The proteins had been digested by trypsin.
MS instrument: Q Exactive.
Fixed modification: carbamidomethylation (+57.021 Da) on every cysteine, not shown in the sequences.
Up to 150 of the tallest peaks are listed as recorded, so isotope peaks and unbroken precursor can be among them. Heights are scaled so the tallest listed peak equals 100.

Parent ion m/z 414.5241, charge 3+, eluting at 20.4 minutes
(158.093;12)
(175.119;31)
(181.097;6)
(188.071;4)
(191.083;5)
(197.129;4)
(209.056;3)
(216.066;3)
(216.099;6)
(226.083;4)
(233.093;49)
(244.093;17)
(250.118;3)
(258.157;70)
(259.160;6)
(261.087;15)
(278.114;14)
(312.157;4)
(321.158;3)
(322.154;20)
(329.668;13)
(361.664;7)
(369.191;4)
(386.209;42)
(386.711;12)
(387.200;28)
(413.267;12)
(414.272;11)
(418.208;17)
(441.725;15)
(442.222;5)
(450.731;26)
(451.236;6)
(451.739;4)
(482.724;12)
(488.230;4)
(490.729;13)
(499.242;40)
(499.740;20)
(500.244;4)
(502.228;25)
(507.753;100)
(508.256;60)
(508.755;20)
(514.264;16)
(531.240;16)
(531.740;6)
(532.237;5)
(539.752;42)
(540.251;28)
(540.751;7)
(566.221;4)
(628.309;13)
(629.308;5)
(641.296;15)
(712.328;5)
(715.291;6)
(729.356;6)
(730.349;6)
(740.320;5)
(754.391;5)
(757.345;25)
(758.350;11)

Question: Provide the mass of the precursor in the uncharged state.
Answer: 1240.550 Da, from (m/z − 1.00728) × 3.

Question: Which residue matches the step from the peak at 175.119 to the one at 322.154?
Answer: Observed 147.035, residue mass 147.035, matched to methionine (M) with oxidation.

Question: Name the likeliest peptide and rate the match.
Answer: YNEIRDEM(+15.99)R
Assignment confidence: confident

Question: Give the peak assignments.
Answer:
507.753 → y8-CH4SO²⁺
258.157 → y2-CH4SO
508.256 → y8-CH4SO²⁺+i
539.752 → y8²⁺
386.209 → y6-CH4SO²⁺
175.119 → y1
387.200 → y3-CH4SO
540.251 → y8²⁺+i
450.731 → y7-CH4SO²⁺
502.228 → b4-H2O
322.154 → y2
508.755 → y8-CH4SO²⁺+2i
418.208 → y6²⁺
514.264 → internal EIRD
531.240 → y8-NH3²⁺
261.087 → b2-NH3
278.114 → b2
329.668 → b5-H2O²⁺
386.711 → y6-CH4SO²⁺+i
158.093 → y1-NH3
482.724 → y7²⁺
540.751 → y8²⁺+2i
361.664 → y5²⁺
259.160 → y2-CH4SO+i
451.236 → y7-CH4SO²⁺+i
531.740 → y8-NH3²⁺+i
451.739 → y7-CH4SO²⁺+2i
566.221 → y4
250.118 → a2